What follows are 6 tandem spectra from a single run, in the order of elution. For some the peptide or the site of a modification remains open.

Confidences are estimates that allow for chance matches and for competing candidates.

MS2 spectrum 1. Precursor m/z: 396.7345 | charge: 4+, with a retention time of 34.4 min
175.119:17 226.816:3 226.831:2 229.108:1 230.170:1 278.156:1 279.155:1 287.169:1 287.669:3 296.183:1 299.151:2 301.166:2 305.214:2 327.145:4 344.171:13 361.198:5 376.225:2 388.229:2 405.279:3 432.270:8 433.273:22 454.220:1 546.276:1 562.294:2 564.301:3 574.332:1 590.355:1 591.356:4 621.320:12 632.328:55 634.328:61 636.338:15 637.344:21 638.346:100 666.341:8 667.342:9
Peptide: unassigned

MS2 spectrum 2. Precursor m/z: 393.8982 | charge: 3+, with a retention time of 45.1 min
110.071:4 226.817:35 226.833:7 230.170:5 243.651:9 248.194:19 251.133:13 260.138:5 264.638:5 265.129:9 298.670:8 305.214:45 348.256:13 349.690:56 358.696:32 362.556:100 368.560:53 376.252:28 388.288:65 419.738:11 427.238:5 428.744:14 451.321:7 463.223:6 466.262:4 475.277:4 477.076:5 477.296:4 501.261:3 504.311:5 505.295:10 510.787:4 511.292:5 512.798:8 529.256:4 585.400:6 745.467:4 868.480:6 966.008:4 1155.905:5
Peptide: none found

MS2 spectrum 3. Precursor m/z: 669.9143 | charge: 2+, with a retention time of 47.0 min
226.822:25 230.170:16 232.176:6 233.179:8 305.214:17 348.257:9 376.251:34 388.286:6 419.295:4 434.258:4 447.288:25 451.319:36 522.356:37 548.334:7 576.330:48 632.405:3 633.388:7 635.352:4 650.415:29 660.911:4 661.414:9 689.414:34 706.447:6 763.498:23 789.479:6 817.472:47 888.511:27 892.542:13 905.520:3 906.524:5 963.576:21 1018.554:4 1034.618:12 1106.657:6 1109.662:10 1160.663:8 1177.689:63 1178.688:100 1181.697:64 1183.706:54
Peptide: [TMTpro]-AAELQAK[TMTpro]
Estimated confidence: 95%
Formula: C47[13C]14H105N11[15N]4O17
Calculated monoisotopic mass: 1337.8164 Da
Mass error: -1.8 ppm
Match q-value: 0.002
Peaks accounted for:
* 305.214 = tag ion
* 348.257 = a1
* 376.251 = b1
* 419.295 = a2
* 447.288 = b2
* 451.319 = y1
* 522.356 = y2
* 548.334 = a3
* 576.330 = b3
* 632.405 = y3-H2O
* 633.388 = y3-NH3
* 650.415 = y3
* 660.911 = prec-H2O(2+)
* 661.414 = a4
* 689.414 = b4
* 763.498 = y4
* 789.479 = a5
* 817.472 = b5
* 888.511 = b6
* 892.542 = y5
* 963.576 = y6

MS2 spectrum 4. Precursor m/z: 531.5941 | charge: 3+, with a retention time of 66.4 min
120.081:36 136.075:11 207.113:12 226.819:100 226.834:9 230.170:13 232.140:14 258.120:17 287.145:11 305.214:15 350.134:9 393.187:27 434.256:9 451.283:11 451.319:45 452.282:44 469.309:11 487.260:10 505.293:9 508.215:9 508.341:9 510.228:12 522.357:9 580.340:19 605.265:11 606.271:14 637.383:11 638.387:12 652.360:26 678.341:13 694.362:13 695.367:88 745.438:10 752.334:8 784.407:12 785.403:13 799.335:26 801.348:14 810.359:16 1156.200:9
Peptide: unidentified

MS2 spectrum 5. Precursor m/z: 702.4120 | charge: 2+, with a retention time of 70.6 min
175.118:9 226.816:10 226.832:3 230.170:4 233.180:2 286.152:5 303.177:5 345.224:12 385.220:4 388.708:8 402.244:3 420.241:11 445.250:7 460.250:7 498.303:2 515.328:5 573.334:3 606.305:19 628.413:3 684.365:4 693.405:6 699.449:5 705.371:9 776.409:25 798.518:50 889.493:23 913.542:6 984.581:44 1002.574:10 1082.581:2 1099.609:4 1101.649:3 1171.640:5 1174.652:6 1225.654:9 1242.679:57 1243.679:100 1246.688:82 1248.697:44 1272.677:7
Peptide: [TMTpro]-DADVALLVGAR
Estimated confidence: 90%
Formula: C55[13C]7H107N15[15N]2O19
Calculated monoisotopic mass: 1402.8105 Da
Mass error: -0.7 ppm
Peaks accounted for:
* 175.118 = y1
* 286.152 = y3-NH3
* 303.177 = y3
* 385.220 = y4-NH3
* 402.244 = y4
* 420.241 = b1
* 498.303 = y5-NH3
* 515.328 = y5
* 606.305 = b3
* 628.413 = y6
* 693.405 = prec-H2O(2+)
* 699.449 = y7
* 705.371 = b4
* 776.409 = b5
* 798.518 = y8
* 889.493 = b6
* 913.542 = y9
* 984.581 = y10
* 1002.574 = b7
* 1101.649 = b8

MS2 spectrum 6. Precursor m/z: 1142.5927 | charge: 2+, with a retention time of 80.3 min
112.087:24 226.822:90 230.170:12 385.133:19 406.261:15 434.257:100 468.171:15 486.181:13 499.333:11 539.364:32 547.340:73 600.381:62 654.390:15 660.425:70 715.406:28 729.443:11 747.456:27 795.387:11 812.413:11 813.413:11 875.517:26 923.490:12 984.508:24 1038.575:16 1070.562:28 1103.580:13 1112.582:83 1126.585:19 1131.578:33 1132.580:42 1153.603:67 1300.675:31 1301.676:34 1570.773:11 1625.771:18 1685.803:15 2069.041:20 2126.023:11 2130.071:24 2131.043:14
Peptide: none found

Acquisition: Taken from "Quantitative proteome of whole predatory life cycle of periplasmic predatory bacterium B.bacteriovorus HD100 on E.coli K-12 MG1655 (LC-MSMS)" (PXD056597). Material from Bdellovibrio bacteriovorus HD100 was analysed. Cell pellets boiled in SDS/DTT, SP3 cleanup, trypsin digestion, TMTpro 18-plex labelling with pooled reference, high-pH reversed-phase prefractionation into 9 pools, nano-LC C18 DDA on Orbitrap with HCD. Conditions of this sample: strain: HD100 and K-12 MG1655; material: cell pellet; genotype: wild type; medium: Ca/HEPES buffer. Digestion: trypsin. Instrument | Orbitrap Fusion Lumos.